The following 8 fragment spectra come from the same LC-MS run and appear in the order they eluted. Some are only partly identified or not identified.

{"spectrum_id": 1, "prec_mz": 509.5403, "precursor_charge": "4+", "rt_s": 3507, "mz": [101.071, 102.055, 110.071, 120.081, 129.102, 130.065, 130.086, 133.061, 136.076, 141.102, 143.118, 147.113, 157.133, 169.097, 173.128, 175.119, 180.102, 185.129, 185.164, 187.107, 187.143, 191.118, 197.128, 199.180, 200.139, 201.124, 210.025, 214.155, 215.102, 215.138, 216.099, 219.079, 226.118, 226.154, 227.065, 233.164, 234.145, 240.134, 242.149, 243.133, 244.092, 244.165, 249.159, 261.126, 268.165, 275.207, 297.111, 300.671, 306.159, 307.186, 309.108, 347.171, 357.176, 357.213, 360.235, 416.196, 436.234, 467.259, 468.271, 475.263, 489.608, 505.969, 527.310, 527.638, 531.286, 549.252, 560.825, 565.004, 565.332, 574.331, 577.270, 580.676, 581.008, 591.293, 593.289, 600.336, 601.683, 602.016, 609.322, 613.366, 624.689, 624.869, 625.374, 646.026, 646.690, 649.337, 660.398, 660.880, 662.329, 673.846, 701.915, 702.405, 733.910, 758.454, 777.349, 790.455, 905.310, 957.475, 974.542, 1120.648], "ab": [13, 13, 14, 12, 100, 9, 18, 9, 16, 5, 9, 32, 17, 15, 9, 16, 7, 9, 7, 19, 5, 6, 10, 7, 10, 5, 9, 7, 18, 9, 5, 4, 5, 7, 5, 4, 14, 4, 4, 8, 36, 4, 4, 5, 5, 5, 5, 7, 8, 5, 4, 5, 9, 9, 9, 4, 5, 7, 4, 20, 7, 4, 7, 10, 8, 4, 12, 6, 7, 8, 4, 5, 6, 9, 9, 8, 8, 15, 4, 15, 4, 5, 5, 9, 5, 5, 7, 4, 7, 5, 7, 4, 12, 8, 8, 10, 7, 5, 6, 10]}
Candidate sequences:
1) VDQIIM[Oxidation]AKPAGGPKPPSGKK | 99%
Error: +1.2 ppm
Fragment ions:
101.071,Q immonium
129.102,y1-H2O
130.086,y1-NH3
147.113,y1
187.107,a2
215.102,b2
226.118,PAG internal
275.207,y2
307.186,y6 2+
347.171,M[Oxidation]AK internal
357.176,DQI internal
467.259,PPSGK internal
468.271,y10-NH3 2+
489.608,y15 3+
527.310,y16 3+
560.825,y12 2+
565.004,y17 3+
613.366,y6
624.869,y13 2+
625.374,y13 2+ M+1
646.026,y19 3+
660.398,y14 2+
701.915,y15-CH4SO 2+
733.910,y15 2+
758.454,y16-CH4SO 2+
790.455,y16 2+
1120.648,y12

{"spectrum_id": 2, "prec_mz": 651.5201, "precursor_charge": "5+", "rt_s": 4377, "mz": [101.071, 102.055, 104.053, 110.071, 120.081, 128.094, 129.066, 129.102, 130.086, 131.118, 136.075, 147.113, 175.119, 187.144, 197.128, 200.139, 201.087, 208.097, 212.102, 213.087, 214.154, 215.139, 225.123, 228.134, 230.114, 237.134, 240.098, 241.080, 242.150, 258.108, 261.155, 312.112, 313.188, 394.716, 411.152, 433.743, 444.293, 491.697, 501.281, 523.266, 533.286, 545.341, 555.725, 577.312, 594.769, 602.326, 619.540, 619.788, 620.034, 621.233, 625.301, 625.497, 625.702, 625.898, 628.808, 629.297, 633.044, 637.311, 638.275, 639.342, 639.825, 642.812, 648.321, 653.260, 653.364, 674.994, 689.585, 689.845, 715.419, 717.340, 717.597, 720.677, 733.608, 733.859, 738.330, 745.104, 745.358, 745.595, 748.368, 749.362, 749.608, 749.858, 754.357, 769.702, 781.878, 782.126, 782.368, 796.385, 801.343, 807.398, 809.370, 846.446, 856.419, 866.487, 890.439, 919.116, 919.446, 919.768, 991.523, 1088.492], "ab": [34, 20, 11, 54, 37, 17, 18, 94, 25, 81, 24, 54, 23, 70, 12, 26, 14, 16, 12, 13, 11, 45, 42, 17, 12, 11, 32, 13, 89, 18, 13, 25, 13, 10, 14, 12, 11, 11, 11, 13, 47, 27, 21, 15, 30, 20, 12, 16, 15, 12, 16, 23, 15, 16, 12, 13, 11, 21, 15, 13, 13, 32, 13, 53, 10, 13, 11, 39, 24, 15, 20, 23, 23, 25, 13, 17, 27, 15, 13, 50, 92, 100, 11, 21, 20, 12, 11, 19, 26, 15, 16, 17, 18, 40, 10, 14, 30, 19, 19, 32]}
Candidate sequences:
1) LQQESTFLFHGNKTEDTPDKKM[Oxidation]EVASEK | 90%
Error: +1.0 ppm
Fragment ions:
101.071,Q immonium
102.055,E immonium
104.053,M immonium
110.071,H immonium
120.081,F immonium
129.102,y1-H2O
130.086,y1-NH3
147.113,y1
214.154,a2
225.123,b2-NH3
242.150,b2
533.286,y5
674.994,y18 3+
689.845,y12 2+
720.677,y19 3+
745.358,PDKKM[Oxidation]E internal
769.702,y20 3+
807.398,y21 3+
809.370,y7
856.419,y22 3+
919.116,y24 3+
919.446,y8-H2O

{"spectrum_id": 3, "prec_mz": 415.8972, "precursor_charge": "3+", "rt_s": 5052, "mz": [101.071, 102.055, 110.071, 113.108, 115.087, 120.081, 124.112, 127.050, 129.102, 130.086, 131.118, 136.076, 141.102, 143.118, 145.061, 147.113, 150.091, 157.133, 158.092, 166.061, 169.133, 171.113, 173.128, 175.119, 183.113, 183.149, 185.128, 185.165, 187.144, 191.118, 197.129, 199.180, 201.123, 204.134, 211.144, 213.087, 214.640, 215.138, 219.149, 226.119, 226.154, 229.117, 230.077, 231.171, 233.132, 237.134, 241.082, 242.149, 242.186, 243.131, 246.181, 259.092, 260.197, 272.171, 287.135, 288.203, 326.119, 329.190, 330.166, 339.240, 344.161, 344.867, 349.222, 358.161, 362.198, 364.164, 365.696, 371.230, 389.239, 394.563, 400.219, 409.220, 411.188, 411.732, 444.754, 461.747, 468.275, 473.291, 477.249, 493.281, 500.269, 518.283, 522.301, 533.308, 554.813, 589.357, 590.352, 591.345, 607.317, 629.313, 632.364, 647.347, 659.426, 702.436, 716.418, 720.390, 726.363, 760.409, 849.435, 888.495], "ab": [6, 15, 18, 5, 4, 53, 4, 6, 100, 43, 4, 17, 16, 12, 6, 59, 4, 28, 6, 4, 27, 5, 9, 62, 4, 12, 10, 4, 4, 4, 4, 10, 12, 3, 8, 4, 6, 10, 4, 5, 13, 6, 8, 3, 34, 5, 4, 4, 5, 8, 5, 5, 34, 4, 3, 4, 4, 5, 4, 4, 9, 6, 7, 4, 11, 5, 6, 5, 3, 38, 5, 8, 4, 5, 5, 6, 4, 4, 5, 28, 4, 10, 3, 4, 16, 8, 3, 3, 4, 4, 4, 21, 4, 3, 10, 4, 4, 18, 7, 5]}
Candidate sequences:
1) M[Oxidation]LPKLEEELK | 99%
Error: +0.9 ppm
Fragment ions:
102.055,E immonium
129.102,y1-H2O
130.086,y1-NH3
147.113,y1
197.129,b2-CH4SO
233.132,a2
242.186,y2-H2O
260.197,y2
329.190,y8 3+
339.240,LPK internal
371.230,y3-H2O
389.239,y3
394.563,p-CH4SO 3+
444.754,y7 2+
493.281,y8 2+
500.269,y4-H2O
518.283,y4
629.313,y5-H2O
726.363,PKLEEE internal
760.409,y6
888.495,y7

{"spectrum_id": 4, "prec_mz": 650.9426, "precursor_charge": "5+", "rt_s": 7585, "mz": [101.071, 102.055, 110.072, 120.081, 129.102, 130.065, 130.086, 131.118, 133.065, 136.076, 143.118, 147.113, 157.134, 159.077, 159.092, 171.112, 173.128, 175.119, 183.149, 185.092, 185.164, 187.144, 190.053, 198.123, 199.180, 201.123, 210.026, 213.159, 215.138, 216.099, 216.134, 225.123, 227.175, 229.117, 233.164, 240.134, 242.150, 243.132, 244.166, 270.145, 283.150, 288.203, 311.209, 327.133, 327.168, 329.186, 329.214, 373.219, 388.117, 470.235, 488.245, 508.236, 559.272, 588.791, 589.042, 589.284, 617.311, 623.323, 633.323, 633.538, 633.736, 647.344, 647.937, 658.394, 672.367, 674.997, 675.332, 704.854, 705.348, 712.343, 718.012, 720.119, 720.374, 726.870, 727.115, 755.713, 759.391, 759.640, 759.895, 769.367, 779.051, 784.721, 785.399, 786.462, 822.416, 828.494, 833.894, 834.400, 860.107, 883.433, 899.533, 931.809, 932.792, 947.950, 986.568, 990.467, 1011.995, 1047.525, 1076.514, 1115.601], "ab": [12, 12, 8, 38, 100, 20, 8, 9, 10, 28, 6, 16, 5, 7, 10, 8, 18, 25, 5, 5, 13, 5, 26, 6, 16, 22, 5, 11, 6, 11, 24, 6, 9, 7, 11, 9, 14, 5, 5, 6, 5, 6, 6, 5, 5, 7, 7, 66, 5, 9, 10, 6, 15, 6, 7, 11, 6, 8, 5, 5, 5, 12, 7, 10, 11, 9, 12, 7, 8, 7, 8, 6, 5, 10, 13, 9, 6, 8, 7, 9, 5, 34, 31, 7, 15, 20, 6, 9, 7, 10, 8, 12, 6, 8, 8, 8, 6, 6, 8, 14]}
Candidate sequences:
1) SKLQSQLLSLEKEVEEYKNFRPDDPTR at M+1 | 90%
Fragment ions:
101.071,Q immonium
102.055,E immonium
120.081,F immonium
136.076,Y immonium
175.119,y1
198.123,b2-H2O
216.134,b2
311.209,b3-H2O
329.214,b3
373.219,y3
470.235,y11 3+
488.245,y4
559.272,y9 2+
589.284,y14 3+
623.323,y10 2+
647.344,p-NH3 5+
672.367,b6
674.997,y16 3+
675.332,y16 3+ M+1
704.854,y11 2+
718.012,y17 3+
755.713,y18 3+
769.367,y12 2+
784.721,y19 3+
822.416,y20 3+
833.894,y13 2+
834.400,y13 2+ M+1
860.107,y21 3+
883.433,y14 2+
931.809,y23 3+
947.950,y15 2+
1011.995,y16 2+
1076.514,y17 2+

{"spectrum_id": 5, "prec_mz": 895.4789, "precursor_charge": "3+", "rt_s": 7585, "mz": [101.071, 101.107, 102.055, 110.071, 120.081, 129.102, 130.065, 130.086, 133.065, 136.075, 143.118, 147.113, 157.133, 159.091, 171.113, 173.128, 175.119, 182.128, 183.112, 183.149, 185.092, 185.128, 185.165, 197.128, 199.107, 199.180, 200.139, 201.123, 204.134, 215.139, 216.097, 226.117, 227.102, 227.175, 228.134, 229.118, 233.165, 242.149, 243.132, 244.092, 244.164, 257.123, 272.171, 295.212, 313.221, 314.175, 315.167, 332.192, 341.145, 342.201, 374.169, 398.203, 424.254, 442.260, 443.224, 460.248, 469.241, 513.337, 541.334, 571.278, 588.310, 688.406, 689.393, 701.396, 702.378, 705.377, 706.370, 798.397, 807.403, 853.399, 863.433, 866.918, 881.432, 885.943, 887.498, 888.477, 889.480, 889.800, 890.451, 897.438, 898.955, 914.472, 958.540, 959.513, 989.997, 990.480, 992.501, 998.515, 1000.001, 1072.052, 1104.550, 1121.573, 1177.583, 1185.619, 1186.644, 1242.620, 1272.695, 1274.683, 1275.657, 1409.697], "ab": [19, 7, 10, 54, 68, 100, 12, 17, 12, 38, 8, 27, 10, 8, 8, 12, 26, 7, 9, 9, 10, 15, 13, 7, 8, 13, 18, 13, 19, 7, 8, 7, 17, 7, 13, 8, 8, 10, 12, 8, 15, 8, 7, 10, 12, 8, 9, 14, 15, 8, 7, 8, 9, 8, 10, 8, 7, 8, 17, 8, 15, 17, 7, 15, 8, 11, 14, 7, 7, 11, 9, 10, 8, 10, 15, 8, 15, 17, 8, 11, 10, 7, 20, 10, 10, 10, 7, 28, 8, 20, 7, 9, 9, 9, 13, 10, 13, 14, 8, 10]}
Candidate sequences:
1) KALEVFPEFAAAHSNLASVLQQQGK at M+1 | 90%
Fragment ions:
101.071,Q immonium
101.107,a1
102.055,E immonium
110.071,H immonium
120.081,F immonium
129.102,y1-H2O
130.086,y1-NH3
147.113,y1
157.133,AL-CO internal
182.128,b2-H2O
183.112,b2-NH3
185.128,AL internal
199.107,PE-CO internal
200.139,b2
201.123,EV-CO internal
204.134,y2
215.139,LE-CO internal
227.102,PE internal
228.134,NL internal
229.118,EV internal
242.149,LQ internal
243.132,LE internal
257.123,QQ internal
295.212,b3-H2O
313.221,b3
315.167,y3-NH3
332.192,y3
342.201,LEV internal
374.169,FPE internal
424.254,b4-H2O
442.260,b4
443.224,y4-NH3
460.248,y4
513.337,a5
541.334,b5
571.278,y5-NH3
588.310,y5
688.406,b6
701.396,y6
705.377,y13 2+
706.370,b13 2+
798.397,b15-NH3 2+
887.498,y8
889.480,p-NH3 3+
890.451,b17-NH3 2+
898.955,b17 2+
958.540,y9
989.997,y19-NH3 2+
998.515,y19 2+
1072.052,y20 2+
1121.573,y21 2+
1177.583,y22-NH3 2+
1185.619,b11-H2O
1272.695,y12
1274.683,b12

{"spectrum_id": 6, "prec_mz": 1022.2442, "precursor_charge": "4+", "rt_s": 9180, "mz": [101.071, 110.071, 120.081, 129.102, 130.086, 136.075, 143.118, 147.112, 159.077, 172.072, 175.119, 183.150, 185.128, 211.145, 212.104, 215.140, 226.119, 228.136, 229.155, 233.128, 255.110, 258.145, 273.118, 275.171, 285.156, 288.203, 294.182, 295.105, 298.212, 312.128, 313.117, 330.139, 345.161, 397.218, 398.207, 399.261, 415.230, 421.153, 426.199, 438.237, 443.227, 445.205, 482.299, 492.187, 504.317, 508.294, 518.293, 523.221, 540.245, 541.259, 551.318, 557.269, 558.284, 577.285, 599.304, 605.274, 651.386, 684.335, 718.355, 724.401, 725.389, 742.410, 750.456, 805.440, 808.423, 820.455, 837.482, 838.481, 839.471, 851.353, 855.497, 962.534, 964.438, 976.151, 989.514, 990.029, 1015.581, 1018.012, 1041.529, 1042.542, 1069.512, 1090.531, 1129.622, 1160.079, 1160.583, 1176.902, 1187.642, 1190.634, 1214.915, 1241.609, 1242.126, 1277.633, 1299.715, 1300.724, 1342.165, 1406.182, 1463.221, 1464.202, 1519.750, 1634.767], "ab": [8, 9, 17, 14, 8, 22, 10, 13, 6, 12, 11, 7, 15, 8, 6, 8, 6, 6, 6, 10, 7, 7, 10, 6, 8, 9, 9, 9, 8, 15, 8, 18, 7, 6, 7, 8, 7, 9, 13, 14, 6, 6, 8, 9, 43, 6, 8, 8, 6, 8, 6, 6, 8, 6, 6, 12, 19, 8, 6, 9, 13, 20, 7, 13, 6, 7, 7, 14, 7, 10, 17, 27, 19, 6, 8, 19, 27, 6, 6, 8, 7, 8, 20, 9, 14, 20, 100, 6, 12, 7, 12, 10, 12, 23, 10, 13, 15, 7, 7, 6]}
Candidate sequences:
1) NGTGINPYC[Carbamidomethyl]ALIEEAYGLDKIEFLQSHEN[Deamidated]QEIYQK | 55%
2) NGTGINPYC[Carbamidomethyl]ALIEEAYGLDKIEFLQ[Deamidated]SHENQEIYQK | 40%
Too few site-determining ions to place the modification firmly.
Fragment ions (best match):
101.071,Q immonium
110.071,H immonium
120.081,F immonium
129.102,y1-H2O
130.086,y1-NH3
136.075,Y immonium
147.112,y1
172.072,b2
255.110,b3-H2O
258.145,y2-NH3
273.118,b3
275.171,y2
285.156,GIN internal
298.212,ALI internal
312.128,b4-H2O
313.117,b4-NH3
330.139,b4
345.161,C[Carbamidomethyl]AL internal
415.230,a5
421.153,PYC[Carbamidomethyl] internal
426.199,y10 3+
438.237,y3
443.227,b5
540.245,b6-NH3
551.318,y4
557.269,b6
605.274,PYC[Carbamidomethyl]AL internal
808.423,y6
1018.012,y16 2+
1090.531,b20 2+
1160.583,y19 2+
1242.126,y20 2+
1277.633,y21 2+
1342.165,y22 2+
1463.221,y24 2+
1519.750,y25 2+

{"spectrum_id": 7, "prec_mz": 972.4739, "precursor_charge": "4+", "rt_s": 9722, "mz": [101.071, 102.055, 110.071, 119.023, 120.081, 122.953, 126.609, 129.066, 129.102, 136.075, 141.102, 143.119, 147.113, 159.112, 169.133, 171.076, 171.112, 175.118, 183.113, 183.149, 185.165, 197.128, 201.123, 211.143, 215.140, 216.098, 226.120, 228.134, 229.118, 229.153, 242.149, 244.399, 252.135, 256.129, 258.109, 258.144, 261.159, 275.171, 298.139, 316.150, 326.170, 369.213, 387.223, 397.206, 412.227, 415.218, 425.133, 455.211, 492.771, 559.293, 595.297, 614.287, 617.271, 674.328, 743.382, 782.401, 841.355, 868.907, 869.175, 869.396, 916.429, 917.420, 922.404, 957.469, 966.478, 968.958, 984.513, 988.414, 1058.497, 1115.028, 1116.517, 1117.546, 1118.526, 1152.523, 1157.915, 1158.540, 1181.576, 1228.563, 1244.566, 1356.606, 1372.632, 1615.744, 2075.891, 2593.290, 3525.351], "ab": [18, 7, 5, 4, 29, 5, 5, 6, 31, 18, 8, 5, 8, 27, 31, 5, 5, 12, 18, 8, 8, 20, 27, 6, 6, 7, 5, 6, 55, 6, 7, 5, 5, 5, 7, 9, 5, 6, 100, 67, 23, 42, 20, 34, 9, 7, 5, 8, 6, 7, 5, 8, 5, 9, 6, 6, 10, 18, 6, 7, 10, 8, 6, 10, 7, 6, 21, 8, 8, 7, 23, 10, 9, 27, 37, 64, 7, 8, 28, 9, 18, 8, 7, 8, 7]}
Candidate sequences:
1) LDSVPVEEQEEFKQLSDGIQELQQSLN[Deamidated]QDFHQK | 30%
2) LDSVPVEEQEEFKQLSDGIQELQQSLNQ[Deamidated]DFHQK | 30%
3) LDSVPVEEQEEFKQLSDGIQELQQ[Deamidated]SLNQDFHQK | 20%
Too few site-determining ions to place the modification firmly.
Fragment ions (best match):
101.071,Q immonium
102.055,E immonium
110.071,H immonium
120.081,F immonium
129.102,y1-H2O
147.113,y1
201.123,a2
229.118,b2
258.144,y2-NH3
275.171,y2
298.139,b3-H2O
316.150,b3
326.170,PVE internal
387.223,a4
397.206,b4-H2O
412.227,y3
415.218,b4
455.211,PVEE internal
559.293,y4
614.287,y10-H2O 2+
674.328,y5
917.420,y7
957.469,y16 2+
1058.497,y18 2+
1115.028,y19 2+
1117.546,y9
1228.563,y10-NH3
1356.606,y11-NH3
1615.744,y13

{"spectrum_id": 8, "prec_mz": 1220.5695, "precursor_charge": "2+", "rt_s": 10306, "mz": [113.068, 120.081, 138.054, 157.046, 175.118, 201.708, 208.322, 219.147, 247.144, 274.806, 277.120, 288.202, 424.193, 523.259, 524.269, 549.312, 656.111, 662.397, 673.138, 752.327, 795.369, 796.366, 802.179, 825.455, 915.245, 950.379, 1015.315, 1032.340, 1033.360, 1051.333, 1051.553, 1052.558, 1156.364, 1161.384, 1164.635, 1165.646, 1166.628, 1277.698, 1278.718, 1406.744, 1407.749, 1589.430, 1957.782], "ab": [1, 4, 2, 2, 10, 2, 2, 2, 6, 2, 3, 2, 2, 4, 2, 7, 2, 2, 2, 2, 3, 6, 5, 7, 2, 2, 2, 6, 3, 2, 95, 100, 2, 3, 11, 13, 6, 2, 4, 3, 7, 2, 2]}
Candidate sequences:
1) [Carbamyl]-DLIMDNC[Carbamidomethyl]EELIPEYLNFIR | 90%
Error: -8.4 ppm
Fragment ions:
120.081,F immonium
175.118,y1
288.202,y2
549.312,y4
662.397,y5
825.455,y6
1051.553,y8
1052.558,y8 M+1
1164.635,y9
1165.646,y9 M+1

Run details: Organism: Homo sapiens. Sample details: strain: primary erythroid progenitor (CFU-E) cells; material: whole cell lysate; clinical group: healthy donor; treatment: unstimulated, growth factor deprived; method: label-free LC-MS/MS, Q Exactive. Cleaved with trypsin. Acquired with HCD fragmentation.